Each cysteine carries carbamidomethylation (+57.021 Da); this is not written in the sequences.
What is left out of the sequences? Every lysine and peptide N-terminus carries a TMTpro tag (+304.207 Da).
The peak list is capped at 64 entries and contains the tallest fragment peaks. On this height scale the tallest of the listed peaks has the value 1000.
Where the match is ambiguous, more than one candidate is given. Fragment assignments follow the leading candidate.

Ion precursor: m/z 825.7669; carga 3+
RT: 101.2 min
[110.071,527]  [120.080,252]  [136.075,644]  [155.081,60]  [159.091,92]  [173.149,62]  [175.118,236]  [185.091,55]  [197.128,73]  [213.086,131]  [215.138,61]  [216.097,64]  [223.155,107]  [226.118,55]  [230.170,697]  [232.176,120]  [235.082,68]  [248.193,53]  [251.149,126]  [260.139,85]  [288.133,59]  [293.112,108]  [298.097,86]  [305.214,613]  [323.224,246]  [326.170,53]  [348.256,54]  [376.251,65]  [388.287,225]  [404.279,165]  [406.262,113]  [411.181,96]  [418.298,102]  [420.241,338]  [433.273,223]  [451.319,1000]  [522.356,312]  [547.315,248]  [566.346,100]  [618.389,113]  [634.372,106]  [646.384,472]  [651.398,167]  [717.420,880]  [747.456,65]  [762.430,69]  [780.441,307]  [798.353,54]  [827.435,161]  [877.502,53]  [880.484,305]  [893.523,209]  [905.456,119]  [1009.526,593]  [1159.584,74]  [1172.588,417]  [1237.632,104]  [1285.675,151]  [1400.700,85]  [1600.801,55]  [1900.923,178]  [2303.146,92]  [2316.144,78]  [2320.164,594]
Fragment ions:
451.319,y1
522.356,y2
651.398,y3
780.441,y4
893.523,y5
433.273,b1
547.315,b2
646.384,b3
717.420,b4
880.484,b5
1009.526,b6
1172.588,b7
1285.675,b8
634.372,y3-NH3
762.430,y4-H2O
618.389,a3
223.155,internal HL-CO
251.149,internal HL
293.112,internal YE
298.097,internal CH
411.181,internal LCH
110.071,immonium H
136.075,immonium Y
305.214,intact tag
Peptide call: QNVAYEYLCHLEEAK
How sure: firm, 99%
Alternatives: n/a
PTMs: only the fixed ones | Calculated mass: 2474.2761 Da | Precursor mass error: +1.1 ppm | Share of listed intensity explained: 59% | Bond coverage: 13 of 14 | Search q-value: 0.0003 | Order not shown by the fragments: C9-H10

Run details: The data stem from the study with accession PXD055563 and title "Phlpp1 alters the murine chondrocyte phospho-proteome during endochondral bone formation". The sample is from Mus musculus. For digestion, trypsin was used. MS instrument: Orbitrap Fusion Lumos.